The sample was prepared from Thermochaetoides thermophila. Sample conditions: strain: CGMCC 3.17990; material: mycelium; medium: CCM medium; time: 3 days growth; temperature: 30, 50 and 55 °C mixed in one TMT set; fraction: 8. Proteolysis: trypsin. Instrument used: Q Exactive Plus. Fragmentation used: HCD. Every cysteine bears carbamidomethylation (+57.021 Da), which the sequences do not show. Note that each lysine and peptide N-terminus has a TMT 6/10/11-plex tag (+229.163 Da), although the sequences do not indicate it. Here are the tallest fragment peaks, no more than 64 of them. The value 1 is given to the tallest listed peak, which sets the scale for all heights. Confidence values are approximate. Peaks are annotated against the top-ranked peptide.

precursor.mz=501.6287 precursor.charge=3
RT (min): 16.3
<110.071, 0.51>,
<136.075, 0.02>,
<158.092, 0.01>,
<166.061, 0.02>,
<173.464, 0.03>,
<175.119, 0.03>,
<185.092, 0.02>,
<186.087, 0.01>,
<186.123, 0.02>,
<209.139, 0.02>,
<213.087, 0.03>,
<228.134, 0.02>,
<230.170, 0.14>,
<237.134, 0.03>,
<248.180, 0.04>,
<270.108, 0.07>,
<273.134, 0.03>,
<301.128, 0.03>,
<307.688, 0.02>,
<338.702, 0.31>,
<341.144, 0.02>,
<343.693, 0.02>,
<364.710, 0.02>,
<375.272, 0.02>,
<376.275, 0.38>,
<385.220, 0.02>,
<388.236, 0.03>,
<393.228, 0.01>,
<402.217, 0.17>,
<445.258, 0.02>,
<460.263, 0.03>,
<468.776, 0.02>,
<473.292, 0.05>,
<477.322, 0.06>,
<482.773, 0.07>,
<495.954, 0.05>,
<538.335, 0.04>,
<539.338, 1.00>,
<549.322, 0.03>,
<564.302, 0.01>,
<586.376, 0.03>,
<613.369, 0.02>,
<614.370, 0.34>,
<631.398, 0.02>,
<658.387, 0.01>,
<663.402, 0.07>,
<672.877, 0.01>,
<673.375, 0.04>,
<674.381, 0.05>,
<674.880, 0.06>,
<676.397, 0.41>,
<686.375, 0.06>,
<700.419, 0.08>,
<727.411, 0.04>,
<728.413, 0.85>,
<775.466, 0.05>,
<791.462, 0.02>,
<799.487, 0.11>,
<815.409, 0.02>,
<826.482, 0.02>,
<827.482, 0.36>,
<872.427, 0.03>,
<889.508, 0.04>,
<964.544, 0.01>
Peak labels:
110.071 → immonium H
136.075 → immonium Y
209.139 → internal VH-CO
228.134 → internal IN
230.170 → whole tag
237.134 → internal VH
273.134 → internal HY-CO
301.128 → internal HY
338.702 → y3^2+
376.275 → y1
388.236 → y4^2+
402.217 → b2
445.258 → y5^2+
473.292 → a3
482.773 → b7^2+
495.954 → prec-NH3^3+
539.338 → y2
564.302 → b8^2+
586.376 → a4
614.370 → b4
658.387 → y3-H2O
676.397 → y3
700.419 → a5
728.413 → b5
775.466 → y4
799.487 → a6
827.482 → b6
889.508 → y5
964.544 → b7
First choice: GDVINVHYK
Confidence: 0.99
Mods: only the fixed ones
Formula: C63[13C]8H113N15[15N]2O18
Explained intensity: 83%
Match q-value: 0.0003
Taxon: Chaetomium thermophilum